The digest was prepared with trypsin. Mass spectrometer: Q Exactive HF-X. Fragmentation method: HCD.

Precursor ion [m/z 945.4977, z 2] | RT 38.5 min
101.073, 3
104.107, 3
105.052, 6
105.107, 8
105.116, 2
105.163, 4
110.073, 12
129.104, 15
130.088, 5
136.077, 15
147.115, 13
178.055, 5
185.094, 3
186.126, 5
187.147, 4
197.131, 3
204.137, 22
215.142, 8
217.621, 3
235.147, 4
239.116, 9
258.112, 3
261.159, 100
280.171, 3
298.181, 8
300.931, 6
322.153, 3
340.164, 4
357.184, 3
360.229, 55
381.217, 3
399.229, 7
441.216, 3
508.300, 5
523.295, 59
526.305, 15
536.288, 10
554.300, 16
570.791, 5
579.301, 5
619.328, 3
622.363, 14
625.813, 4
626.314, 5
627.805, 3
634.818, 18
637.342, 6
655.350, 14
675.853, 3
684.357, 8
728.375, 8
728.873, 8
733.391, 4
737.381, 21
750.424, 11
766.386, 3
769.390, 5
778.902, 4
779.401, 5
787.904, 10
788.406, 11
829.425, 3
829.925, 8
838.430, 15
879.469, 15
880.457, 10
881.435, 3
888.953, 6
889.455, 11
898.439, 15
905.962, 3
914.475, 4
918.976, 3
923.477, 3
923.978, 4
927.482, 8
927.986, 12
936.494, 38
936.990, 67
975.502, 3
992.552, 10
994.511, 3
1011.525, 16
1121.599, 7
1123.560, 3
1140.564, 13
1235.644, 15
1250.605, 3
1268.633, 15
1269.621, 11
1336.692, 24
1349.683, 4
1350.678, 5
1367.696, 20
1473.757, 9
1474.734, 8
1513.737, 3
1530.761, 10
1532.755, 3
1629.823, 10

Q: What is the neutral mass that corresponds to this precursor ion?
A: 1888.981 Da, from (m/z − 1.00728) × 2.

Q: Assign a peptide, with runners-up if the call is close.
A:
1) LTTTHTNEIEQVYVGGK, probability 99%

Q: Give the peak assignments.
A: {"immonium Q": 101.073, "immonium H": 110.073, "y1-H2O": 129.104, "y1-NH3": 130.088, "immonium Y": 136.077, "y1": 147.115, "y2-H2O": 186.126, "a2": 187.147, "b2-H2O": 197.131, "y2": 204.137, "b2": 215.142, "int TH": 239.116, "int EQ": 258.112, "y3": 261.159, "b3-H2O": 298.181, "int TTH-H2O": 322.153, "int TTH": 340.164, "int NEI": 357.184, "y4": 360.229, "b4-H2O": 399.229, "int TTTH": 441.216, "y5": 523.295, "a5": 526.305, "b5-H2O": 536.288, "b5": 554.300, "b10²⁺": 570.791, "y6": 622.363, "b11-H2O²⁺": 625.813, "b11-H2O²⁺+i": 626.314, "b11²⁺": 634.818, "b6-H2O": 637.342, "b6": 655.350, "b12²⁺": 684.357, "y13-H2O²⁺": 728.375, "y13-NH3²⁺": 728.873, "y7-NH3": 733.391, "y13²⁺": 737.381, "y7": 750.424, "b7": 769.390, "y14-H2O²⁺": 778.902, "y14-H2O²⁺+i": 779.401, "y14²⁺": 787.904, "y14²⁺+i": 788.406, "y15-H2O²⁺": 829.425, "y15²⁺": 838.430, "y8": 879.469, "y16²⁺": 888.953, "y16²⁺+i": 889.455, "b8": 898.439, "precursor-H2O²⁺": 936.494, "precursor-NH3²⁺": 936.990, "y9": 992.552, "b9": 1011.525, "y10": 1121.599, "b10": 1140.564, "y11": 1235.644, "b11": 1268.633, "y12": 1336.692, "b12-H2O": 1349.683, "b12-NH3": 1350.678, "b12": 1367.696, "y13": 1473.757, "b13-NH3": 1513.737, "b13": 1530.761, "b14": 1629.823}

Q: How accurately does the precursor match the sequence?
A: Since the calculated m/z is 945.4838, the error works out to +14.7 ppm.